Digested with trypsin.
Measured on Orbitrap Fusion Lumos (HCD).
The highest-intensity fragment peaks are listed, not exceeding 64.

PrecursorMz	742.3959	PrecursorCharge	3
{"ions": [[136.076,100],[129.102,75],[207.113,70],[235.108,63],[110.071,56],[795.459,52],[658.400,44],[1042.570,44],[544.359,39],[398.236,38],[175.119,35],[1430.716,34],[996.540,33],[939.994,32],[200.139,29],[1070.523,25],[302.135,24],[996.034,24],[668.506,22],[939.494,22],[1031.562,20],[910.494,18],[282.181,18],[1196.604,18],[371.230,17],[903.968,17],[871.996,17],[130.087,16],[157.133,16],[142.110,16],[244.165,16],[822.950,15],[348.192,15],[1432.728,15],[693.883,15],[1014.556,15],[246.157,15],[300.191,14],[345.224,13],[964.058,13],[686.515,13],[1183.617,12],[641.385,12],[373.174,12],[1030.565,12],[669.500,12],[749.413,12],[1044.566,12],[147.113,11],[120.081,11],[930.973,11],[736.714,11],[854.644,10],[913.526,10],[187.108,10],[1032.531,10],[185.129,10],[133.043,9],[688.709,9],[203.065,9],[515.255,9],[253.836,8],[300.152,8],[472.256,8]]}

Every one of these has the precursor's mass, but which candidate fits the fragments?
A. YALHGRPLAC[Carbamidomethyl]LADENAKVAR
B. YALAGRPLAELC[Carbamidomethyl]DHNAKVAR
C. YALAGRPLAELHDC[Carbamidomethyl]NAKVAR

Option B.

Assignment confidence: 0.99
Identified fragments: y1 175.119 | y2 246.157 | y3 345.224 | y5 544.359 | y6 658.400 | y7 795.459 | y7(2+) 398.236 | y8 910.494 | y9 1070.523 | y10 1183.617 | y16(2+) 903.968 | y17(2+) 939.494 | y18(2+) 996.034 | y19(2+) 1031.562 | b2 235.108 | b3 348.192 | b9 913.526 | b10 1042.570 | b13 1430.716 | y17-NH3(2+) 930.973 | a2 207.113 | parent-NH3(3+) 736.714 | internal-AL-CO 157.133 | internal-AL 185.129 | internal-AK 200.139 | internal-PLA 282.181 | immonium H 110.071 | immonium C(cam) 133.043 | immonium Y 136.076 | y17(2+) iso1 939.994 | y18(2+) iso1 996.540